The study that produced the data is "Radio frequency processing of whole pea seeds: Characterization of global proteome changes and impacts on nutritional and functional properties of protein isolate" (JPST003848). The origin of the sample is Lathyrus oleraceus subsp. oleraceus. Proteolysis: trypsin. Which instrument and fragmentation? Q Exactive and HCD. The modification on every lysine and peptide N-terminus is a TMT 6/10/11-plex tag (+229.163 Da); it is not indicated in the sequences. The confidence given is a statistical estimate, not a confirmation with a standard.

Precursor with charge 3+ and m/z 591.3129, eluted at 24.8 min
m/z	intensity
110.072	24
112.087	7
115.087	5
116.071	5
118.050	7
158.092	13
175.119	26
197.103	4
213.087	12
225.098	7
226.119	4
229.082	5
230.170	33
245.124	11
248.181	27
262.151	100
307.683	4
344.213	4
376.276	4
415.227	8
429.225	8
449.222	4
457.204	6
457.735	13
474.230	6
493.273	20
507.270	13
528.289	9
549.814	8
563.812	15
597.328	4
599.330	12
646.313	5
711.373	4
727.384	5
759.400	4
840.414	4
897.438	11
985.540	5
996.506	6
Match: NNRNEGVLATPDSR
ID confidence: 0.99
Modified residues: only the fixed ones; Monoisotopic mass: 1770.9176 Da; Precursor mass error: -0.4 ppm; Share of listed intensity explained: 69%; Cleavages seen: 10 of 13; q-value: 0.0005; Stretches of unproven order: N2-R3, N4-E5, P11-D12
Marked peaks:
mz,ion
112.087,immonium R-NH3
158.092,y1-NH3
175.119,y1
213.087,int. PD
230.170,cleaved tag
245.124,y2-NH3
262.151,y2
307.683,b3++
344.213,b1
429.225,b5++
449.222,b6-NH3++
457.204,y4-NH3
457.735,b6++
474.230,y4
507.270,b7++
563.812,b8++
597.328,b3-NH3
599.330,b9++
646.313,y6
711.373,b4-NH3
759.400,y7
840.414,b5-NH3
897.438,b6-NH3
996.506,b7-NH3